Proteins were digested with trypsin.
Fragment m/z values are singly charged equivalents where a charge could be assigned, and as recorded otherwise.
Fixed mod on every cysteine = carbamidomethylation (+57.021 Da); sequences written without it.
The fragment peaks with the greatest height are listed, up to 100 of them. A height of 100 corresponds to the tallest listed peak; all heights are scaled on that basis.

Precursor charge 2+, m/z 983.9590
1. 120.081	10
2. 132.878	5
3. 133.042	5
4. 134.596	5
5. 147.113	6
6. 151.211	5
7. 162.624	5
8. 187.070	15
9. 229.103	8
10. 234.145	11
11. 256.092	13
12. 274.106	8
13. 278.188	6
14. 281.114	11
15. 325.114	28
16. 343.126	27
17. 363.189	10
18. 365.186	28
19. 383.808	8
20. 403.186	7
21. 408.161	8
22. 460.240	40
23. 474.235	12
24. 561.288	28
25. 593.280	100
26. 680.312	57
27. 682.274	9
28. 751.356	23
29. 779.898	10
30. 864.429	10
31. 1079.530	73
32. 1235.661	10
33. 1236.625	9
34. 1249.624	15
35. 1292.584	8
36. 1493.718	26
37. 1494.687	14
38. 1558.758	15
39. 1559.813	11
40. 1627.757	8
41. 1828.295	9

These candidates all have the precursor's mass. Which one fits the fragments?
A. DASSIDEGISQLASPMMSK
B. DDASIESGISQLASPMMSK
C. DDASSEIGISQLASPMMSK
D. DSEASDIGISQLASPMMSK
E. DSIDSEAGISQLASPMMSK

Answer: A (DASSIDEGISQLASPMMSK). Matching the b and y ions to the spectrum gives 12 for A, 9 for B, 9 for C, 9 for D and 9 for E.

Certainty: near certain
Peak identities:
* 147.113 = y1
* 234.145 = y2
* 365.186 = y3
* 593.280 = y5
* 680.312 = y6
* 751.356 = y7
* 864.429 = y8
* 1079.530 = y10
* 1249.624 = y12
* 1493.718 = y14
* 187.070 = b2
* 274.106 = b3
* 256.092 = b3-H2O
* 343.126 = b4-H2O
* 229.103 = internal PM
* 403.186 = internal SSID